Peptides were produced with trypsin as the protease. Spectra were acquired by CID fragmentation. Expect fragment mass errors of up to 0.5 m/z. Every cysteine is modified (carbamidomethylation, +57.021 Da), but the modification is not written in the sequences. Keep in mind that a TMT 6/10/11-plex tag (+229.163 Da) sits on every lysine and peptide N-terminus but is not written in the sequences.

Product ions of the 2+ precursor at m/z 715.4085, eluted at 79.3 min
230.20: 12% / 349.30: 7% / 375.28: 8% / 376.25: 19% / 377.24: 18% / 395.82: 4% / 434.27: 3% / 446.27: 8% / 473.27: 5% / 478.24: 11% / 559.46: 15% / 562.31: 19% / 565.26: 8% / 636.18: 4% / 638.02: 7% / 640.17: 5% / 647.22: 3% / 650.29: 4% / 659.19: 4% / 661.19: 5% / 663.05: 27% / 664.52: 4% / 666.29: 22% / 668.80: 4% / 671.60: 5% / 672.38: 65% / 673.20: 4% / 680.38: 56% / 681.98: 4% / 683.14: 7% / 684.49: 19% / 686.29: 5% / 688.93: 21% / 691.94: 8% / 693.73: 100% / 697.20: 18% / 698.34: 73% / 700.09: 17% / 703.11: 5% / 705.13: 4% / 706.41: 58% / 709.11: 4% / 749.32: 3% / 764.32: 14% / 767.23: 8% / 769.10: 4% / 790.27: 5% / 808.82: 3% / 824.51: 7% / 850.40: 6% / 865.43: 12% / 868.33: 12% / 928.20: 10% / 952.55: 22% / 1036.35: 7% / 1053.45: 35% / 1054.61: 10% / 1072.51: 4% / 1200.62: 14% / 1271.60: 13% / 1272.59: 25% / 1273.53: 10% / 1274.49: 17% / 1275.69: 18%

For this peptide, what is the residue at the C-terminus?
Lysine, i.e. K.

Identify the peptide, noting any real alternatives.
FTSTTTWK
Posterior probability: 99%

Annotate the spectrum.
376.25: y1, 562.31: y2, 663.05: y3, 764.32: y4, 865.43: y5, 952.55: y6, 1053.45: y7, 478.24: b2, 565.26: b3, 666.29: b4, 767.23: b5, 868.33: b6, 749.32: b5-H2O, 850.40: b6-H2O, 349.30: a1, 706.41: precursor-H2O^2